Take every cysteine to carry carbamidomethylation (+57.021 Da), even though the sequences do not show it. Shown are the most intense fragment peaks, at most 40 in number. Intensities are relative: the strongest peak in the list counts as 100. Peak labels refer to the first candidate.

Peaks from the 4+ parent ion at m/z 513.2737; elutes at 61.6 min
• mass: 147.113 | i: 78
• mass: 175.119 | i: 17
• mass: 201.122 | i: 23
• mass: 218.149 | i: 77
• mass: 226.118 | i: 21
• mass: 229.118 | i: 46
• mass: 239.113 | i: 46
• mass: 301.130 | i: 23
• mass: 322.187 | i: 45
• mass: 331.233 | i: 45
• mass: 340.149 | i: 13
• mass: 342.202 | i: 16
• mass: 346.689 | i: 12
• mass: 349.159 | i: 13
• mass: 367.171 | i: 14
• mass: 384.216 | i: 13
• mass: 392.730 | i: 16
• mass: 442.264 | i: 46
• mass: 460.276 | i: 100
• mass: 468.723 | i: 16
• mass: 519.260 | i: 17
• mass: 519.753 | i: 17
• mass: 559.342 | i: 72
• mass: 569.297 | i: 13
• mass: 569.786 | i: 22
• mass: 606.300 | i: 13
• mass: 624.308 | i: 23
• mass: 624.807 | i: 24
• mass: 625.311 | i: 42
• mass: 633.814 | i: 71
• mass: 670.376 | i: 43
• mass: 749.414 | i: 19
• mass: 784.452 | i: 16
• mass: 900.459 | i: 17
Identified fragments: 460.28 -> y4, 147.11 -> y1, 218.15 -> y2, 559.34 -> y5, 633.81 -> b11++, 442.26 -> y4-H2O, 239.11 -> HT internal, 229.12 -> VE internal, 322.19 -> b3, 331.23 -> y3, 670.38 -> y6-NH3, 624.81 -> b11-H2O++, 201.12 -> y2-NH3, 301.13 -> YH internal, 624.31 -> b6, 569.79 -> b10++, 226.12 -> QP internal, 519.26 -> b9++, 900.46 -> b8, 784.45 -> y7, 342.20 -> VEL internal, 392.73 -> y7++, 367.17 -> HTQ internal, 606.30 -> b6-H2O, 384.22 -> y10+++, 349.16 -> HTQ-H2O internal
Sequence: LAHTSNLYHTQPQVELAK
Assignment confidence: 0.99
Formula: C91H144N26O28
Calculated monoisotopic mass: 2049.0643 Da
Explained intensity: 86%
Bonds covered: 11 of 17
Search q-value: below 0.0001
From protein: acetylornithine transaminase (ARG9, A8J933)
Location: 122-139
Neutral mass: 2049.066 Da
Residues whose order the peaks leave open: L1-H3, T4-N6, L7-Y8, P12-Q13

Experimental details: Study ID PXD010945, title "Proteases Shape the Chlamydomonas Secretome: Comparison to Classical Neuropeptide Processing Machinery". Taxon: Chlamydomonas reinhardtii. Soluble secretome of mating Chlamydomonas reinhardtii gametes (plus and minus mixed) was analysed to find proteases and cleaved extracellular matrix proteins such as pherophorins. Proteins were fractionated by SDS-PAGE gel slices and identified by LC-MS/MS. Runs are replicate secretome preparations without a comparison between conditions. Experimental condition: material: soluble secretome of mating gametes; extract: SDS-PAGE gel slice, tryptic digest. Proteins were cut into peptides with trypsin. Mass spectrometer: Orbitrap Fusion.